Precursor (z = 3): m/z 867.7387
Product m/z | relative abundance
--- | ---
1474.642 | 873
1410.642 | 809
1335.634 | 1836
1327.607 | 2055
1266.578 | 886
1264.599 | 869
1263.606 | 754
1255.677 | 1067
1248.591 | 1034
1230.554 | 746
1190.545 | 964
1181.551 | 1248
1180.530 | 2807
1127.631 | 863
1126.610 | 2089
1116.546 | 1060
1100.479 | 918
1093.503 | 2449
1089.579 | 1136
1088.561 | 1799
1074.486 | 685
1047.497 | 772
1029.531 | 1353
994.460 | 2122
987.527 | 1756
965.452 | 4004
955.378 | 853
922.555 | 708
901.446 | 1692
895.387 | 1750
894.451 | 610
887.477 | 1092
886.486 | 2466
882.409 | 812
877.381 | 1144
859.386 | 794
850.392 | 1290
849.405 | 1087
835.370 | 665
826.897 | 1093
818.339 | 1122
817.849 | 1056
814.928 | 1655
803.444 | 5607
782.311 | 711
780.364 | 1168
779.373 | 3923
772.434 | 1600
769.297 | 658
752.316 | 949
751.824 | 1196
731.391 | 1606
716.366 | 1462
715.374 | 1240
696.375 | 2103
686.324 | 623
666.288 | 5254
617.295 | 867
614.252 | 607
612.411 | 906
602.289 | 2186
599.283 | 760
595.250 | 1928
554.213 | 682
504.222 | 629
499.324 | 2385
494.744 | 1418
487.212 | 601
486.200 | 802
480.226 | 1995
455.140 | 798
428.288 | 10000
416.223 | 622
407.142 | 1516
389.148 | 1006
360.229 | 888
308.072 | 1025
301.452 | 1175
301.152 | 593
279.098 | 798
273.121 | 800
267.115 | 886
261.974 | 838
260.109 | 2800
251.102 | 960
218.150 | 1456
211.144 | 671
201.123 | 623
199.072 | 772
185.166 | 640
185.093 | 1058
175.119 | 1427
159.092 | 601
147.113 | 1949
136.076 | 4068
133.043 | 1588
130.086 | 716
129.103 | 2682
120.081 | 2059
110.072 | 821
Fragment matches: 147.113 (y1); 218.150 (y2); 428.288 (y4); 499.324 (y5); 612.411 (y6); 772.434 (y7); 886.486 (y8); 987.527 (y9); 1088.561 (y10); 1248.591 (y11); 1335.634 (y12); 279.098 (b2); 782.311 (b7); 895.387 (b8); 994.460 (b9); 1266.578 (b12); 129.103 (y1-H2O); 130.086 (y1-NH3); 201.123 (y2-NH3); 901.446 (y17-H2O++); 877.381 (b8-H2O); 251.102 (a2); 273.121 (internal-SNA); 301.152 (internal-VSN); 617.295 (internal-PSSMTI); 133.043 (immonium C(cam)); 136.076 (immonium Y)
Putative peptide: YDPSSMTIVSNASC[Carbamidomethyl]TTNC[Carbamidomethyl]LAPLAK
How sure: high
PTMs: carbamidomethylation on C14 and carbamidomethylation on C18
Error: +0.8 ppm
Share of listed intensity explained: 34%
Cleavages seen: 15 of 23
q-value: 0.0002
Protein: Glyceraldehyde-3-phosphate dehydrogenase 2 (gapdh-2, Q5MJ86)
Neutral mass: 2600.194 Da
Order taken from the database: Y1-D2, P3-T7, S10-A12, P21-L22

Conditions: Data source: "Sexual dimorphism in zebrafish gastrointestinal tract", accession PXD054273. Organism(s): Danio rerio. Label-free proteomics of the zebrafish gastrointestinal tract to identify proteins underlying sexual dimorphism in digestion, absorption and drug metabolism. Recorded for this sample: material: gastrointestinal tract. Enzyme: trypsin. Mass spectrometer Q Exactive HF, fragmentation HCD.